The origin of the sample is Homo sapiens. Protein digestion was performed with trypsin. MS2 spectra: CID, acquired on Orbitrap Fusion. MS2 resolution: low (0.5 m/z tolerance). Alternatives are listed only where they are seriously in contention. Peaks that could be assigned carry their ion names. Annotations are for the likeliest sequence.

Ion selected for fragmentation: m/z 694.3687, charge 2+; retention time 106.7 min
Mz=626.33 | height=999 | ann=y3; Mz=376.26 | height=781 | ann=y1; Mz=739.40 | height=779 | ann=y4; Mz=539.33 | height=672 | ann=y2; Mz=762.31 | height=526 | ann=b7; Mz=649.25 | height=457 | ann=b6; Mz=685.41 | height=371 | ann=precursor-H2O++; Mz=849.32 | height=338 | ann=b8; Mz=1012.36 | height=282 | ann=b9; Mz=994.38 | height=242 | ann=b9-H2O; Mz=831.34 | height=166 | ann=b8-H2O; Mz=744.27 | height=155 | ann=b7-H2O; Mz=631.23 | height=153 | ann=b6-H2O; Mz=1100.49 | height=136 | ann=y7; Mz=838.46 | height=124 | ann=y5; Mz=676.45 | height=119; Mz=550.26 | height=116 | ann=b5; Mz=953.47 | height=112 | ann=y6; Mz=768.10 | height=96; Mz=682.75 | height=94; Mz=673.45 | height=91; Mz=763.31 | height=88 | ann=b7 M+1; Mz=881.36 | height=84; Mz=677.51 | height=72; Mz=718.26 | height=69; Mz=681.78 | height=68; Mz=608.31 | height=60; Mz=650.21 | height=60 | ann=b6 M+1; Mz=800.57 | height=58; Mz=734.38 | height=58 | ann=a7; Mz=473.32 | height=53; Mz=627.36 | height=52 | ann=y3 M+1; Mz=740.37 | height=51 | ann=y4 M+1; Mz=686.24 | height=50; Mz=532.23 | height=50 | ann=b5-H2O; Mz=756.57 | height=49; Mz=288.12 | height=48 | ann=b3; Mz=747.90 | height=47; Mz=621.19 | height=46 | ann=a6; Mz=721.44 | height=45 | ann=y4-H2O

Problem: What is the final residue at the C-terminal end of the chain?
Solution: Residue: lysine (K).

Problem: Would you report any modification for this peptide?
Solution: Yes. Modification entry: a TMT 6/10/11-plex tag on K10.

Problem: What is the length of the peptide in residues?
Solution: Number of residues: 10.

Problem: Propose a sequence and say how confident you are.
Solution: ATDFDVLSYK[TMT6plex]
Chance of being right: 99%

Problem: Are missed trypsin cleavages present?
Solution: Count: 0.

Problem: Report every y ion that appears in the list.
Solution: y1, y2, y3, y4, y5, y6 and y7.